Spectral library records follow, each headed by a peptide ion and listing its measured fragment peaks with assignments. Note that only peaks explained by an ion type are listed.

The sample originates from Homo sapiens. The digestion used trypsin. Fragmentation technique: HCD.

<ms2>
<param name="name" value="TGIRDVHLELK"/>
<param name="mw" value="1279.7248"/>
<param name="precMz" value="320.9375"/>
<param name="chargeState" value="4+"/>
<mz_values>102.055 110.071 129.102 130.086 131.081 147.112 242.185 260.196 327.213 350.218 362.181 369.728 371.228 374.891 380.190 385.218 389.238 390.210 393.898 442.240 446.752 479.260 502.322 543.287 639.382</mz_values>
<intensity_values>0.05 0.81 0.74 0.58 0.05 0.53 0.08 0.52 0.08 0.06 0.08 0.23 0.23 0.08 0.07 0.09 0.14 0.05 0.33 1.00 0.12 0.07 0.41 0.05 0.11</intensity_values>
<label>"imm E" "imm H" "y1-H2O" "y1-NH3" "a2" "y1" "y2-H2O" "y2" "int(GIR)" "int(VHL)" "int(HLE-H2O)" "y6 2+" "y3-H2O" "y9 3+" "int(HLE)" "int(IRD)" "y3" "b7 2+" "y10 3+" "int(GIRD)" "b8 2+" "int(VHLE)" "y4" "b5" "y5"</label>
</ms2>
Estimated probability: 0.99